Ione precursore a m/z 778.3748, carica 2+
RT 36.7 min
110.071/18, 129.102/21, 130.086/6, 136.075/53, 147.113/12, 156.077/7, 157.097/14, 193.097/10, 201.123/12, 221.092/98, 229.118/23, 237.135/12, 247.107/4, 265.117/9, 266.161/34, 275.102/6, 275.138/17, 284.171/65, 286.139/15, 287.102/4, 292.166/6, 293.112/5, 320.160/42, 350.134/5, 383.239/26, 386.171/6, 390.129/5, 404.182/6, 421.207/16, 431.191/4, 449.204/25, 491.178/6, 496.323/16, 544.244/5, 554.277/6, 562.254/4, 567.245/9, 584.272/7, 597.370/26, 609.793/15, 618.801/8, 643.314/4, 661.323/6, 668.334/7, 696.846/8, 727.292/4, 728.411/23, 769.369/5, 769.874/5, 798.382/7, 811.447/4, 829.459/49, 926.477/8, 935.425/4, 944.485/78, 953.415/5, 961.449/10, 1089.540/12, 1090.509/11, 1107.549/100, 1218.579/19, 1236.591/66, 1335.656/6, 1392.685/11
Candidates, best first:
- YGVEYDTMTLVHK (near certain, 99%)
Monoisotopic mass: 1554.7388 Da | Precursor mass error: -2.4 ppm | Backbone bonds with an ion: 12 of 12 | Organism: Homo sapiens | Observed mass: 1554.735 Da | Residues the ladder does not order: none
Assignments: 1107.55 is y(9)+, 221.09 is b(2)+, 944.49 is y(8)+, 1236.59 is y(10)+, 284.17 is y(2)+, 136.08 is imm(Y), 829.46 is y(7)+, 320.16 is b(3)+, 266.16 is y(2)-H2O+, 597.37 is y(5)+, 383.24 is y(3)+, 449.20 is b(4)+, 229.12 is int VE, 728.41 is y(6)+, 129.10 is y(1)-H2O+, 1218.58 is y(10)-H2O+, 110.07 is imm(H), 421.21 is a(4)+, 496.32 is y(4)+, 286.14 is int GVE, 609.79 is y(10)-H2O++, 157.10 is int GV, 237.14 is int VH, 147.11 is y(1)+, 201.12 is int VE-CO, 1089.54 is y(9)-H2O+, 1392.69 is y(12)+, 193.10 is a(2)+, 265.12 is int EY-CO, 926.48 is y(8)-H2O+, 618.80 is y(10)++, 696.85 is y(12)++, 668.33 is y(11)++, 554.28 is y(9)++, 292.17 is a(3)+, 130.09 is y(1)-NH3+, 1335.66 is y(11)+, 275.10 is int EY-H2O, 769.87 is prec-H2O++ iso1, 769.37 is prec-H2O++, 293.11 is int EY, 727.29 is b(6)+, 431.19 is b(4)-H2O+, 811.45 is y(7)-H2O+

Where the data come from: Origin (species): Homo sapiens. Tandem mass spectra were obtained by HCD.